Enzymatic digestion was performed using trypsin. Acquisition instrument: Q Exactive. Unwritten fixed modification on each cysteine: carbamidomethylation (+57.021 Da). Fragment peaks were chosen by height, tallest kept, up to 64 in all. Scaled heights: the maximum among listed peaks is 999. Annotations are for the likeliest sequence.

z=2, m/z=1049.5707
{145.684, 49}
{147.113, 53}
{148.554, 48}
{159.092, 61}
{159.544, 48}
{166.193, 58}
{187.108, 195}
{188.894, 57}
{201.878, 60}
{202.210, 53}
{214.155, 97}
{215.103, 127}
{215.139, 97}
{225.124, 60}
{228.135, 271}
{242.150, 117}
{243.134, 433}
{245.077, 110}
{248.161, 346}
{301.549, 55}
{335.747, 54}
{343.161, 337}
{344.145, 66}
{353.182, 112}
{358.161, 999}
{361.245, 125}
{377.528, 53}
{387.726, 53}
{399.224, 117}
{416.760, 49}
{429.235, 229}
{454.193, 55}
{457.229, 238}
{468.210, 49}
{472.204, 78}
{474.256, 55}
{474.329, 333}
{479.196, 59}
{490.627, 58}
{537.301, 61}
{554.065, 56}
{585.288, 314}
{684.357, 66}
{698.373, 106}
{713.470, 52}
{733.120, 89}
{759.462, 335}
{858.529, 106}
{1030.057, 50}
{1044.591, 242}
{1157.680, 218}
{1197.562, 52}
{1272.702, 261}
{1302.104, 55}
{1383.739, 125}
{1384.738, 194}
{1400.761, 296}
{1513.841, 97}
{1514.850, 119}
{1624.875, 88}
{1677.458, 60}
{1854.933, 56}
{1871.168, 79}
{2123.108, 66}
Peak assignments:
mz,ion
358.161,b3
243.134,b2
248.161,y2
343.161,int. DVQ
759.462,y7
585.288,b5
1400.761,y13
228.135,int. VQ
1272.702,y12
1044.591,y10
457.229,b4
429.235,a4
1157.680,y11
187.108,int. DV-28
1384.738,y13-17 M+1
215.103,int. DV
361.245,y3
1383.739,y13-17
1514.850,y14 M+1
242.150,int. QI
399.224,int. LGEV
245.077,int. ED
858.529,y8
698.373,b6
215.139,a2
1513.841,y14
214.155,int. QI-28
1624.875,y15-17
472.204,int. EDVQ
344.145,int. EDV
225.124,b2-18
147.113,y1
Peptide matches:
1. LEDVQIQDLGEVGE[Methyl]VVITK: 0.40